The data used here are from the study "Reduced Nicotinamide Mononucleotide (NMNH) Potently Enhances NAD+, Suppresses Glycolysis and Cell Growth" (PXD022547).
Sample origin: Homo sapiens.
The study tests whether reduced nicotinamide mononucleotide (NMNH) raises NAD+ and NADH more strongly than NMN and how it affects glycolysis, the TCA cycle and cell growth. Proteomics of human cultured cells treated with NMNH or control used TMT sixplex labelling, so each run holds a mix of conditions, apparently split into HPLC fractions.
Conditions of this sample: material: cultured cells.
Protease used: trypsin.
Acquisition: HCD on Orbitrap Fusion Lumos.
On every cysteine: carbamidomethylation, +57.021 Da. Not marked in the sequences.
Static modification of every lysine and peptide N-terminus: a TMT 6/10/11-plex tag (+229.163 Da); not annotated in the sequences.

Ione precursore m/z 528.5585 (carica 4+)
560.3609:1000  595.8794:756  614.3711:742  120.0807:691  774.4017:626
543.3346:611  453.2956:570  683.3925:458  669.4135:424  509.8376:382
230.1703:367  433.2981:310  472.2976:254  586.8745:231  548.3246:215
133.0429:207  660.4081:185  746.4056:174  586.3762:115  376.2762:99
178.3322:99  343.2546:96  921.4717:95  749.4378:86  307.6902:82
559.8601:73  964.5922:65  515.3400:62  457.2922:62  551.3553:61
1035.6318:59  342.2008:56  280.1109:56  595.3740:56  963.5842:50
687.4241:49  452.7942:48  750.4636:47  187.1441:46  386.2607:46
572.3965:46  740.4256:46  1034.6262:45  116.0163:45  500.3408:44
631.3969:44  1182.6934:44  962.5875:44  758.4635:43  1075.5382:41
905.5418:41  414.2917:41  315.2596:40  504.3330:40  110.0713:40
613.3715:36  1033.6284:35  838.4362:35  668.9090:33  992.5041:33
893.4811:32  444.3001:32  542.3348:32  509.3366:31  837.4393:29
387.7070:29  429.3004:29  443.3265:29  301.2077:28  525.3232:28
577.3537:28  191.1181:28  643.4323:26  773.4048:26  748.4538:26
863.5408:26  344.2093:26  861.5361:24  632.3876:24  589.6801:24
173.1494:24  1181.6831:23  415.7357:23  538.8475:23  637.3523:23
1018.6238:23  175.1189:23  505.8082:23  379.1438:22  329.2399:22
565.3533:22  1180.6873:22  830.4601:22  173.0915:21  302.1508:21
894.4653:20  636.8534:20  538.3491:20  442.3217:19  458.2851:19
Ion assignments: {"376.28": "y1 +K", "433.30": "y2 +G", "548.32": "y3 +D", "453.30": "y4++ +K", "509.84": "y5++ +I", "560.36": "y6++ +T", "595.88": "y7++ +A", "669.41": "y8++ +F", "343.25": "b1 +I", "472.30": "b2 +E", "543.33": "b3 +A", "614.37": "b4 +A", "774.40": "b5 +C", "921.47": "b6 +F", "992.50": "b7 +A", "551.36": "y6-H2O++", "586.87": "y7-H2O++", "660.41": "y8-H2O++", "740.43": "y9-H2O++", "525.32": "b3-H2O", "1075.54": "b8-H2O", "315.26": "a1", "444.30": "a2", "515.34": "a3", "586.38": "a4", "746.41": "a5", "893.48": "a6", "173.09": "internal-AT", "379.14": "internal-ACF", "572.40": "internal-TIK", "643.43": "internal-ATIK", "687.42": "internal-TIKD", "120.08": "F immonium", "133.04": "C(cam) immonium", "230.17": "whole tag"}
Possible peptides: {"IEAACFATIKDGK": "firm"}
Matched intensity: 75%
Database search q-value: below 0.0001
Source protein: Isocitrate dehydrogenase [NAD] subunit alpha, mitochondrial (IDH3A, P50213)
Position in protein: 327-339
Species: Homo sapiens
Order taken from the database: none